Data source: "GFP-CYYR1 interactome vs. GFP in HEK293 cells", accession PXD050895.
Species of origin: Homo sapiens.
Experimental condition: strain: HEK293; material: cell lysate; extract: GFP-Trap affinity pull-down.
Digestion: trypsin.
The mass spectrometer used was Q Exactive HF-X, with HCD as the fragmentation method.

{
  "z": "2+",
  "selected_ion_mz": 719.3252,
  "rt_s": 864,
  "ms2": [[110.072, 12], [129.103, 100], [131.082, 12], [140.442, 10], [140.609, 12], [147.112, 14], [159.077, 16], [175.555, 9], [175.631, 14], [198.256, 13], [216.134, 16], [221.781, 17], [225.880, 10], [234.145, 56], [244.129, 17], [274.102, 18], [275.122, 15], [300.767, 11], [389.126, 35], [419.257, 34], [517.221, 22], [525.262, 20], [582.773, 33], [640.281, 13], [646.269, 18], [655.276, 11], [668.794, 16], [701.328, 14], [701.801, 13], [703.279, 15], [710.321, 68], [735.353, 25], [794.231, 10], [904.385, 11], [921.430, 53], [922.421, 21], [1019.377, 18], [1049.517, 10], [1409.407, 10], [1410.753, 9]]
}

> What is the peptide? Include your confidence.
TGDDKGESNDGKSK [secure]

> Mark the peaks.
129.103 [y(1)-18] | 131.082 [a(2)] | 147.112 [y(1)] | 159.077 [b(2)] | 216.134 [y(2)-18] | 234.145 [y(2)] | 244.129 [internal DK] | 274.102 [b(3)] | 389.126 [b(4)] | 419.257 [y(4)] | 517.221 [b(5)] | 525.262 [y(10)^2] | 582.773 [y(11)^2] | 640.281 [y(12)^2] | 646.269 [b(13)^2] | 668.794 [y(13)^2] | 703.279 [b(7)] | 710.321 [precursor-18^2] | 735.353 [y(7)] | 904.385 [y(9)-17] | 921.430 [y(9)] | 1019.377 [b(10)] | 1049.517 [y(10)]